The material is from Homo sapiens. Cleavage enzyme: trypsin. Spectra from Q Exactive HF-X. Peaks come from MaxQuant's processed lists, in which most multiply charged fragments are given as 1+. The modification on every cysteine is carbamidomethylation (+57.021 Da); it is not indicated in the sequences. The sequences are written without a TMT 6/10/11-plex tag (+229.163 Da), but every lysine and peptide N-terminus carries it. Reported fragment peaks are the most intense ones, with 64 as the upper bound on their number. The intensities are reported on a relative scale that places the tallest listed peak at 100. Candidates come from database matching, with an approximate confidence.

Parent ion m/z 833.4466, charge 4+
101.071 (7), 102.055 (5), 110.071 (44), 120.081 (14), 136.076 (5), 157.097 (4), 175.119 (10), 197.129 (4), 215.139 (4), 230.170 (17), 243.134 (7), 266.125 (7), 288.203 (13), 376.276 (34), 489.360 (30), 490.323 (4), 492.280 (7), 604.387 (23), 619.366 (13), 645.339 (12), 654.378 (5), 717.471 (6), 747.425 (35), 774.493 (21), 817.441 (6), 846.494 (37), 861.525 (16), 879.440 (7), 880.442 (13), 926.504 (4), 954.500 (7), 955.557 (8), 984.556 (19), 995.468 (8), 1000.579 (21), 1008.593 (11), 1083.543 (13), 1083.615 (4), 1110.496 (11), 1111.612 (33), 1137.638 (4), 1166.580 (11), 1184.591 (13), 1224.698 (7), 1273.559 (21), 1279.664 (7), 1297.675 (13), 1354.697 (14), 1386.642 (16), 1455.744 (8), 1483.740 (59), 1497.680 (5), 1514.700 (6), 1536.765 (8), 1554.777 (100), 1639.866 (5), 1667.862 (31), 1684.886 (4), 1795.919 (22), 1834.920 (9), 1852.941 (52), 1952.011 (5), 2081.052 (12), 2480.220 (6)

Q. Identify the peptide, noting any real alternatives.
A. SISHYHETLGEALQGVELEFSGLDIK
Assignment confidence: very high, 99%

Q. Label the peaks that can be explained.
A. y1 = 376.276, y2 = 489.360, y3 = 604.387, y4 = 717.471, y5 = 774.493, y6 = 861.525, y7 = 1008.593, y8 = 1137.638, b4 = 654.378, b5 = 817.441, b6 = 954.500, b7 = 1083.543, b8 = 1184.591, b9 = 1297.675, b10 = 1354.697, b11 = 1483.740, b12 = 1554.777, b13 = 1667.862, b14 = 1795.919, b15 = 1852.941, b16 = 1952.011, b17 = 2081.052, b8-H2O = 1166.580, b9-H2O = 1279.664, b12-H2O = 1536.765, b15-H2O = 1834.920, a6 = 926.504, a11 = 1455.744, a13 = 1639.866, internal-GV = 157.097, internal-TL-H2O = 197.129, internal-TL = 215.139, internal-EL = 243.134, immonium Q = 101.071, immonium E = 102.055, immonium H = 110.071, immonium F = 120.081, immonium Y = 136.076, tag ion = 230.170

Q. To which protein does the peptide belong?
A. Transmembrane 9 superfamily member 3 (TM9SF3, Q9HD45), residues 72 to 97.

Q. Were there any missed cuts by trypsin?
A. Zero.

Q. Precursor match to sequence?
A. Compared with the calculated m/z (833.4460), the error amounts to +0.7 ppm.

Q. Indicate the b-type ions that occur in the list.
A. b4, b5, b6, b7, b8, b9, b10, b11, b12, b13, b14, b15, b16 and b17.